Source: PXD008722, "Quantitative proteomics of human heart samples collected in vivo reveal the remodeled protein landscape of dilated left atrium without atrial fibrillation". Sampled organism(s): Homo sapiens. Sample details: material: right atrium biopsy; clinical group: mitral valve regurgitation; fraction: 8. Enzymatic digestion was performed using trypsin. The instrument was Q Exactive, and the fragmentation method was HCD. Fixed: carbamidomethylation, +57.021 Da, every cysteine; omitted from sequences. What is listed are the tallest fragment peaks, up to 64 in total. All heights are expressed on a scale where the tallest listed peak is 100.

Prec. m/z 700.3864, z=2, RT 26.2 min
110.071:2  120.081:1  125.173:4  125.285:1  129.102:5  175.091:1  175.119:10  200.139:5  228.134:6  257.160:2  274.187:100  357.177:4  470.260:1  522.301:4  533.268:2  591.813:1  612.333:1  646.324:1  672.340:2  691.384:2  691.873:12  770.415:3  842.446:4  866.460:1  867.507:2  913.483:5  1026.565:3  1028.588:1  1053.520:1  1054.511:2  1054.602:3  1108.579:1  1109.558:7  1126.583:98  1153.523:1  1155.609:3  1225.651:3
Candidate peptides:
  NLELAAVRGSDVR (confidence 99%)
Elemental formula: C58H102N20O20
Intensity explained: 90%
Backbone bonds with an ion: 7 of 12
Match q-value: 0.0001
Protein's organism: Homo sapiens
Precursor neutral mass: 1398.758 Da
Stretches of unproven order: N1-L2, V7-R8, G9-D11
Fragment matches:
110.071:2 [n/a]  120.081:1 [n/a]  125.173:4 [n/a]  125.285:1 [n/a]  129.102:5 [n/a]  175.091:1 [n/a]  175.119:10 [y1]  200.139:5 [a2]  228.134:6 [b2]  257.160:2 [y2-NH3]  274.187:100 [y2]  357.177:4 [b3]  470.260:1 [b4]  522.301:4 [y10++]  533.268:2 [y5]  591.813:1 [n/a]  612.333:1 [b6]  646.324:1 [n/a]  672.340:2 [y6-NH3]  691.384:2 [precursor-H2O++]  691.873:12 [precursor-NH3++]  770.415:3 [n/a]  842.446:4 [y8-NH3]  866.460:1 [n/a]  867.507:2 [b8]  913.483:5 [y9-NH3]  1026.565:3 [y10-NH3]  1028.588:1 [n/a]  1053.520:1 [n/a]  1054.511:2 [n/a]  1054.602:3 [n/a]  1108.579:1 [b11-H2O]  1109.558:7 [b11-NH3]  1126.583:98 [b11]  1153.523:1 [n/a]  1155.609:3 [y11-NH3]  1225.651:3 [b12]